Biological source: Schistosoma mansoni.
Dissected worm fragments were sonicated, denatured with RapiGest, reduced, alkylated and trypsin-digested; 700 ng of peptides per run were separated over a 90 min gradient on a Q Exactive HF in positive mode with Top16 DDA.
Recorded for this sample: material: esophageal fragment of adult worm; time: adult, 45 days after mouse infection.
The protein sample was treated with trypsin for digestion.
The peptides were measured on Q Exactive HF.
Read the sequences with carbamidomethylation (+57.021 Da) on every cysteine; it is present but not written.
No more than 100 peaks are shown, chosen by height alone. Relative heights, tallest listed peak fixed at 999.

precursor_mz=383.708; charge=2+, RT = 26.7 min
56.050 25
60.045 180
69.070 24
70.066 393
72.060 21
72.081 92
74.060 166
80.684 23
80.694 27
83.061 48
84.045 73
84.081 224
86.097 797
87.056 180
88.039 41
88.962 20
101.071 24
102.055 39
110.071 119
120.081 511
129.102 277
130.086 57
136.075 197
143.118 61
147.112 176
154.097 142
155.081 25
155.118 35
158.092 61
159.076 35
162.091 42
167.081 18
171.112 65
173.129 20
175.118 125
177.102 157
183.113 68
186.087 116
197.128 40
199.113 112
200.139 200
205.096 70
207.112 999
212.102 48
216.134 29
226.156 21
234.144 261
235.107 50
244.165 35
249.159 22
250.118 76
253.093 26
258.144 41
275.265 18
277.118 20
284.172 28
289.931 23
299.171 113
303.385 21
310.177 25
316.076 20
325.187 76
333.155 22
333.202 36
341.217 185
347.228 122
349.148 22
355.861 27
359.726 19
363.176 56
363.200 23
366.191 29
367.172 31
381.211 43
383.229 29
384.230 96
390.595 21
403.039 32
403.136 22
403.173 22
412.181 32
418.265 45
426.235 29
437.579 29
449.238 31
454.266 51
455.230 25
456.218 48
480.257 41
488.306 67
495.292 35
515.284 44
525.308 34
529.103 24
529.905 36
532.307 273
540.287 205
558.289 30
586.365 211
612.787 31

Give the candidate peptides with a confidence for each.
* SFNAISK, probability 99%

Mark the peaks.
- 207.112: a2
- 86.097: immonium L/I
- 120.081: immonium F
- 129.102: y1-H2O
- 532.307: y5
- 234.144: y2
- 84.081: immonium K-NH3
- 60.045: a1
- 87.056: immonium N
- 147.112: y1
- 347.228: y3
- 299.171: int. NAI
- 130.086: y1-NH3
- 235.107: b2
- 418.265: y4
- 515.284: y5-NH3
- 258.144: y5-NH3^2
- 216.134: y2-H2O
- 349.148: b3
- 333.155: int. FNA